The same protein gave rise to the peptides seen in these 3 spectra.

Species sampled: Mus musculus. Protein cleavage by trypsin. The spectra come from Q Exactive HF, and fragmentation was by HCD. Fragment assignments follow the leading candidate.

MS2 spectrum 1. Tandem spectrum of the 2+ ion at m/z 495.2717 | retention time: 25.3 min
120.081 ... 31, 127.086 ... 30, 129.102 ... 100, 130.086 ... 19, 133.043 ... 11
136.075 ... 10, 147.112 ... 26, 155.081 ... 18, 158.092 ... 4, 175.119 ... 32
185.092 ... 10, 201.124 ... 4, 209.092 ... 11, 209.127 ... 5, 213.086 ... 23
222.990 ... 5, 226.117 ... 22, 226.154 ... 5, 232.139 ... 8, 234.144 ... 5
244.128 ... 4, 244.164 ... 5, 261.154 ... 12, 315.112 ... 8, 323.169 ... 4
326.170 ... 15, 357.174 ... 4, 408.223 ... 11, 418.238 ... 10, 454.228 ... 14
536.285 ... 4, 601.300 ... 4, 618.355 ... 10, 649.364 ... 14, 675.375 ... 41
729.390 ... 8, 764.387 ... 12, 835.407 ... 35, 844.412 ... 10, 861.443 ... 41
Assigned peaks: imm F (120.081), y1-H2O (129.102), y1-NH3 (130.086), y1 (147.112), b2-NH3 (209.127), b2 (226.154), y2-NH3 (244.128), y2 (261.154), b3-H2O (323.169), internal PDL (326.170), internal DLQ (357.174), y3 (408.223), internal PDLQ (454.228), y4 (536.285), internal PDLQF (601.300), y5 (649.364), b6 (729.390), y6 (764.387), y7-NH3 (844.412), y7 (861.443)
Proposed peptide: KPDLQFNK, almost certain, 99%

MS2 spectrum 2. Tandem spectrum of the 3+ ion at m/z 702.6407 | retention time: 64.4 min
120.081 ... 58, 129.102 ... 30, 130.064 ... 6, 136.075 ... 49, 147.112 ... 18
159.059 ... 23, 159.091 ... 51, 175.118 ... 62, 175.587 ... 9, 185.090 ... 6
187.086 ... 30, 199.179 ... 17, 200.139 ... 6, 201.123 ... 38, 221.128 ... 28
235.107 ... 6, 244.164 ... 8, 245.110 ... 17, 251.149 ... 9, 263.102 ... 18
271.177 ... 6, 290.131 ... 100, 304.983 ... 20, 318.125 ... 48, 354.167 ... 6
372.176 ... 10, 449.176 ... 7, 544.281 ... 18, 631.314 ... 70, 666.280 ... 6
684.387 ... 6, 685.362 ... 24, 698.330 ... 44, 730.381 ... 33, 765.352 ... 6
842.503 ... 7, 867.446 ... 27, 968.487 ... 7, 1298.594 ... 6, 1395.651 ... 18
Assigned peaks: imm F (120.081), imm W (159.091), y1 (175.118), internal PS (185.090), internal FD-CO (235.107), internal FD (263.102), a2 (290.131), b2 (318.125), y5 (544.281), y6 (631.314), internal PSENTH (666.280), y13 2+ (698.330), y7 (730.381), y8 (867.446), y9 (968.487), y12 (1298.594), y13 (1395.651)
Proposed peptide: MWFDMPSENTHVSGPSQR, almost certain, 99%

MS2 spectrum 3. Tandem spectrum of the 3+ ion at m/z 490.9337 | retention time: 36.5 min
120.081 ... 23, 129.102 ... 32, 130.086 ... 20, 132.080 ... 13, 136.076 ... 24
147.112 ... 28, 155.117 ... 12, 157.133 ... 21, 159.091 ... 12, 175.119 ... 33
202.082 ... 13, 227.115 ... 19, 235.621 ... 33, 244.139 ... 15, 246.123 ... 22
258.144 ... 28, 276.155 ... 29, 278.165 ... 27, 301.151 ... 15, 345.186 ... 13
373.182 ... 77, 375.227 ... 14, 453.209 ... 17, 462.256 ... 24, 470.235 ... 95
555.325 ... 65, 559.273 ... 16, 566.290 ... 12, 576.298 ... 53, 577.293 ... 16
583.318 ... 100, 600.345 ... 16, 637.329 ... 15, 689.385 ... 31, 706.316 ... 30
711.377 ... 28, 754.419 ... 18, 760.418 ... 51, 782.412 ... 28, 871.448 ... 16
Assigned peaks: y1-H2O (129.102), y1-NH3 (130.086), y1 (147.112), internal NS (202.082), b2-NH3 (227.115), b4 2+ (235.621), b2 (244.139), y2-H2O (258.144), y2 (276.155), internal NSV (301.151), a3 (345.186), b3 (373.182), y3 (375.227), b4-NH3 (453.209), y4 (462.256), b4 (470.235), a5 (555.325), y5-NH3 (559.273), b5-NH3 (566.290), y5 (576.298), b5 (583.318), y6 (689.385), b6 (711.377), a7 (754.419), y7 (760.418), b7 (782.412), y8-NH3 (871.448)
Proposed peptide: SREPLQAINSVEK, almost certain, 99%

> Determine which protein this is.
Synaptonemal complex protein 2 (Sycp2, Q9CUU3).

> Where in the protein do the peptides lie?
SREPLQAINSVEK (500-512), KPDLQFNK (819-826), MWFDMPSENTHVSGPSQR (1244-1261).

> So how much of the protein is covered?
39 of its 1500 residues (3%).